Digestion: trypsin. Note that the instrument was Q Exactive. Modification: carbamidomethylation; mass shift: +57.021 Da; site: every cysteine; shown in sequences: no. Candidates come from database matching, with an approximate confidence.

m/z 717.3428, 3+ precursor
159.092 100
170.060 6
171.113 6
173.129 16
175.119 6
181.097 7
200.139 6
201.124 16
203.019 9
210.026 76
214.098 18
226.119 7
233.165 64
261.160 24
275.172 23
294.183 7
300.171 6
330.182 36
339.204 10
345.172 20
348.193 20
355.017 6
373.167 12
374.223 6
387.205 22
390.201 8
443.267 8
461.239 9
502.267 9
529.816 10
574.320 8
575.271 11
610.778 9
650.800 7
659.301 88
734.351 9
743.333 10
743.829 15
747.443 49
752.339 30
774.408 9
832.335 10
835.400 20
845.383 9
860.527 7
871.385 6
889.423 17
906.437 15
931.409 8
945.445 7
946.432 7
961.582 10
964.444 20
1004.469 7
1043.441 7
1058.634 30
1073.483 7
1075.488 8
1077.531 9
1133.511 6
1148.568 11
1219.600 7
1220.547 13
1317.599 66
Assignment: FISIWWPSEDDAKGAGDGAK, probability 99%
Matched intensity: 56% | Observed mass: 2149.007 Da | Order taken from the database: F1-I2, A12-K13, G14-G16, G18-K20
Annotated peaks: y3 (275.172) | y4 (390.201) | y7 (575.271) | y9 (774.408) | y11 (1004.469) | y12 (1133.511) | y13 (1220.547) | y13²⁺ (610.778) | y14 (1317.599) | y14²⁺ (659.301) | y15²⁺ (752.339) | y16²⁺ (845.383) | y18²⁺ (945.445) | b2 (261.160) | b3 (348.193) | y2-H2O (200.139) | y2-NH3 (201.124) | y4-NH3 (373.167) | y15-H2O²⁺ (743.333) | y15-NH3²⁺ (743.829) | b3-H2O (330.182) | b4-H2O (443.267) | a2 (233.165) | internal-IW (300.171) | internal-SIW (387.205) | W immonium (159.092)